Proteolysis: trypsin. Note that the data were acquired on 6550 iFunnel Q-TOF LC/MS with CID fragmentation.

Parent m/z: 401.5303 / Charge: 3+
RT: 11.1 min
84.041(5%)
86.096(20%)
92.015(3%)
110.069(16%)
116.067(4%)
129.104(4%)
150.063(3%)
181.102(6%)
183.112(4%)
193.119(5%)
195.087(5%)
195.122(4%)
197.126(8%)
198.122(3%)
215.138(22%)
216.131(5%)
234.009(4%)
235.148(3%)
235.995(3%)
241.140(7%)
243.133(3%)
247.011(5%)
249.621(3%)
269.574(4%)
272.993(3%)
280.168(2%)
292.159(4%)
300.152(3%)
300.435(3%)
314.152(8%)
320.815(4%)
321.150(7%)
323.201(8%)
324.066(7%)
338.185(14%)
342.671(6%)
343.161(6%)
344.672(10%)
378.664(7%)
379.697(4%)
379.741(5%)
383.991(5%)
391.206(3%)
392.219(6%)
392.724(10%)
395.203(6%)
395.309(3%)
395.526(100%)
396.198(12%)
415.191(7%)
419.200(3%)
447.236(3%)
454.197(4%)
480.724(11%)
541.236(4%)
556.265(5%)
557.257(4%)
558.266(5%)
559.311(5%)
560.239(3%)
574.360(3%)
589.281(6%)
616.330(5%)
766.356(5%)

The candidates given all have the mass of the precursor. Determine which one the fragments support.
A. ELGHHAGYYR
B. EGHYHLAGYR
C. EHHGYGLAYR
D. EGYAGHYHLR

Final answer: A, ELGHHAGYYR. b and y ions with a match: 6 for A, 2 for B, 1 for C and 0 for D.

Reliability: probable
Peak annotations:
- 86.096: Imm-L/I
- 110.069: Imm-H
- 195.087: int(GH)
- 215.138: a2
- 243.133: b2
- 300.152: b3
- 314.152: b6-H2O^2
- 321.150: y2-NH3
- 338.185: y2
- 342.671: b7-H2O^2
- 395.526: prec-H2O^3
- 419.200: b4-H2O
- 480.724: y8^2
- 541.236: y4-NH3
- 556.265: b5-H2O
- 558.266: y4
- 766.356: y6